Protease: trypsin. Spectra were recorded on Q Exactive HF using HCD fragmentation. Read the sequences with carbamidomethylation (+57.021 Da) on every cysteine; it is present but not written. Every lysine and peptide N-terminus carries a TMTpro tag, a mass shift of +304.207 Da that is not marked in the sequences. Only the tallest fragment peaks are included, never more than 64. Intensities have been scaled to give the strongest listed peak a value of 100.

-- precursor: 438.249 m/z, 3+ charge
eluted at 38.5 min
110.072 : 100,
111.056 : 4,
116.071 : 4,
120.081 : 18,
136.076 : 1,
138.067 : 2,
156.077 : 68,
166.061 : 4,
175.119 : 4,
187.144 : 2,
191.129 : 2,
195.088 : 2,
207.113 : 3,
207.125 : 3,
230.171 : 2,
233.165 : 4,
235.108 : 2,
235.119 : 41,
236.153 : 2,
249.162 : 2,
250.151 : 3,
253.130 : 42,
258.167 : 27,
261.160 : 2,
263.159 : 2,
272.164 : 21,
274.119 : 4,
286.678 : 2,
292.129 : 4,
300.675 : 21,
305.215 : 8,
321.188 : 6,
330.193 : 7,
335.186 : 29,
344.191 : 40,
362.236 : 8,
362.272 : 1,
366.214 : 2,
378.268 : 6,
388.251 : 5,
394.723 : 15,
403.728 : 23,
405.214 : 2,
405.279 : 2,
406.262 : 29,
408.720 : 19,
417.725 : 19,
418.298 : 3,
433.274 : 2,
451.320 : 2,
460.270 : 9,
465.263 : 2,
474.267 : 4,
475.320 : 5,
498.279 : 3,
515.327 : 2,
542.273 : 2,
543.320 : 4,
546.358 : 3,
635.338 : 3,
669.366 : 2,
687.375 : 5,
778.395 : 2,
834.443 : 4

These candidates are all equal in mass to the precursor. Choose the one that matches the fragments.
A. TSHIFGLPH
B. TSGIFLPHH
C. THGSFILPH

Choose C, THGSFILPH.

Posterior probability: 99%
Marked peaks: {"110.072": "imm. H", "120.081": "imm. F", "138.067": "y1-H2O", "156.077": "y1", "195.088": "internal-HG", "207.113": "internal-SF-CO", "233.165": "internal-FI-CO", "235.108": "internal-SF", "235.119": "y2-H2O", "253.130": "y2", "261.160": "internal-FI", "263.159": "b2-H2O++", "272.164": "b2++", "274.119": "internal-GSF-H2O", "292.129": "internal-GSF", "300.675": "b3++", "305.215": "intact tag", "335.186": "b4-H2O++", "344.191": "b4++", "366.214": "y3", "378.268": "a1", "405.214": "internal-GSFI", "406.262": "b1", "408.720": "b5-H2O++", "417.725": "b5++", "465.263": "b6-H2O++", "474.267": "b6++", "515.327": "a2", "543.320": "b2", "669.366": "b4-H2O", "687.375": "b4", "834.443": "b5"}